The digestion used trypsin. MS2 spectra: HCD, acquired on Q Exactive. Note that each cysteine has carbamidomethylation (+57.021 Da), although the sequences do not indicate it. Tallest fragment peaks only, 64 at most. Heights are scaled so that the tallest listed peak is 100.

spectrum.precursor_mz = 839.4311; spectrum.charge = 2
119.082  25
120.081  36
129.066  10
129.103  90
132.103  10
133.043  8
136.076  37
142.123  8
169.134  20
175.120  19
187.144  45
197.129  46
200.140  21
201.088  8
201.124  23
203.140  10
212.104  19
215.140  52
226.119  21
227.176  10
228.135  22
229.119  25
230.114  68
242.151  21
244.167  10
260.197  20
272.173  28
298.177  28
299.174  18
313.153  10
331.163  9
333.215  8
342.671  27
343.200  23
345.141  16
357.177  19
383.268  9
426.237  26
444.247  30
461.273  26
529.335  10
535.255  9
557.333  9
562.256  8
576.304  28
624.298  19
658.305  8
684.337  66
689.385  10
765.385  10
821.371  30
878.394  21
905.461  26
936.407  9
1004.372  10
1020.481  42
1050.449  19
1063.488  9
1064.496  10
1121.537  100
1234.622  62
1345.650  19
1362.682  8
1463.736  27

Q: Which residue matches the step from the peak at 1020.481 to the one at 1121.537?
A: The spacing of 101.056 matches threonine (T), whose residue mass is 101.048.

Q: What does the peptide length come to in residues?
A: 15 amino acid residues.

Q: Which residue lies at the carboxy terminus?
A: L/I, leucine or isoleucine.

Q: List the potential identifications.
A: LTTQLTDSELDSNKL - 0.90

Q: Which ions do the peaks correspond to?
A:
132.103	y1
187.144	a2
197.129	b2-H2O
201.124	internal-LD-CO
212.104	internal-TQ-H2O
215.140	b2
229.119	internal-LD
230.114	internal-TQ
242.151	internal-QL
260.197	y2
298.177	b3-H2O
313.153	internal-TTQ-H2O
331.163	internal-TTQ
343.200	internal-TQL
426.237	b4-H2O
444.247	b4
461.273	y4
529.335	a5
557.333	b5
576.304	y5
689.385	y6
905.461	y8
1020.481	y9
1121.537	y10
1234.622	y11
1345.650	y12-NH3
1362.682	y12
1463.736	y13

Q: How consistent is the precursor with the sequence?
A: Calculated m/z: 839.4307; error: +0.5 ppm.

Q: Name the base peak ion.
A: The peak at m/z 1121.537 is y10: the last 10 residues (TDSELDSNKL), charge 1+.